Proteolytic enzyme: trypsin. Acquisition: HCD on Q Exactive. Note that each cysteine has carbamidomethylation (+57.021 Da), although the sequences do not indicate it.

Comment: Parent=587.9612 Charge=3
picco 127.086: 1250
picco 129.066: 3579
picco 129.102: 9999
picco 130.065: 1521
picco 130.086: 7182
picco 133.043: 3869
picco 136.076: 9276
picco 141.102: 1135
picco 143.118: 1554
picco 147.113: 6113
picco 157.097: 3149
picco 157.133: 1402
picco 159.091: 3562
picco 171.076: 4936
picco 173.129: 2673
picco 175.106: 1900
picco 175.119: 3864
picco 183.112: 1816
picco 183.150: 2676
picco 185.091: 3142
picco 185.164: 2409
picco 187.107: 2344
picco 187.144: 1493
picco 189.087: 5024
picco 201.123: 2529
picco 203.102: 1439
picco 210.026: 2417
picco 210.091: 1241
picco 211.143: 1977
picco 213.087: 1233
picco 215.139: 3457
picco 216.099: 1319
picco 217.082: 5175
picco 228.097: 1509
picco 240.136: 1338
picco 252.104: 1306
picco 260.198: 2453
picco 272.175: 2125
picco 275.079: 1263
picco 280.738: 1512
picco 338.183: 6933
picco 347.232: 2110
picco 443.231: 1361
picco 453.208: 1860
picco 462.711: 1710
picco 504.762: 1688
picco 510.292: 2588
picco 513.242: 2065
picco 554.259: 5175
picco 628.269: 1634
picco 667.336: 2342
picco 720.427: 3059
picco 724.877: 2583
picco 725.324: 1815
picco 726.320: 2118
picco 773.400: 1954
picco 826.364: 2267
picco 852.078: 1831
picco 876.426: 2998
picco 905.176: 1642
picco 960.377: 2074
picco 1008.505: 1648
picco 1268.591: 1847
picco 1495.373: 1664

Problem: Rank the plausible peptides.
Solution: TDPSGRDPDTPIYSIK, firm

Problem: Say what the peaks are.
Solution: 129.102 y1-H2O | 130.086 y1-NH3 | 136.076 imm. Y | 147.113 y1 | 189.087 a2 | 217.082 b2 | 260.198 y2 | 347.232 y3 | 510.292 y4 | 513.242 int PSGRD | 720.427 y6 | 724.877 y13^2 | 773.400 y14^2 | 826.364 b8

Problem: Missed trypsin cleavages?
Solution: 1 missed: after R6.

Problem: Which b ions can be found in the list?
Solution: b2 and b8.

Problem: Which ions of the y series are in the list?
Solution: y1, y2, y3, y4, y6, y13 and y14.